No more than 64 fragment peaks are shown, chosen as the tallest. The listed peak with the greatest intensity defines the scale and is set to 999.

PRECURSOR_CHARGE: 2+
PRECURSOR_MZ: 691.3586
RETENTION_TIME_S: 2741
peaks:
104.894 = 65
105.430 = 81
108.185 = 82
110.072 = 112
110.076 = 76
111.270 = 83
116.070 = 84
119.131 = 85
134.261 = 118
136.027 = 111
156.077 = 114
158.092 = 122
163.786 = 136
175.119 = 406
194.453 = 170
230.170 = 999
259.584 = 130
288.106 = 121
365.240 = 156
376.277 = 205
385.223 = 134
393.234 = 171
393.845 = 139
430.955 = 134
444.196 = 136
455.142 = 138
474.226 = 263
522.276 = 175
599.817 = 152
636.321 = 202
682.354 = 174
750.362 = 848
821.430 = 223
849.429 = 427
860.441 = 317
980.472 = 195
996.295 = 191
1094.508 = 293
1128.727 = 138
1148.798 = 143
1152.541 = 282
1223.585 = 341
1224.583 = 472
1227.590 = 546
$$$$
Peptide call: [TMT6plex]-YENNVMNIR
Match confidence: 99%
Mods: a TMT 6/10/11-plex tag on the N-terminus
Chemical formula: C56[13C]4H97N16[15N]O18S
Theoretical neutral mass: 1380.7023 Da
Error: +0.3 ppm
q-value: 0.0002
Neutral mass: 1380.703 Da
Stretches of unproven order: none
Fragment matches:
230.17  tag ion
750.36  b4
849.43  b5
175.12  y1
860.44  y7
1094.51  b7
821.43  a5
636.32  b3
980.47  b6
522.28  b2
682.35  prec-H2O 2+
393.23  b1
365.24  a1
385.22  y3-NH3
158.09  y1-NH3

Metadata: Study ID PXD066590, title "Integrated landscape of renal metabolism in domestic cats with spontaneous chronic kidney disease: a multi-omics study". The material is from Felis catus. The sample: material: kidney medulla. Proteins were digested with trypsin. MS used: Orbitrap Fusion Lumos.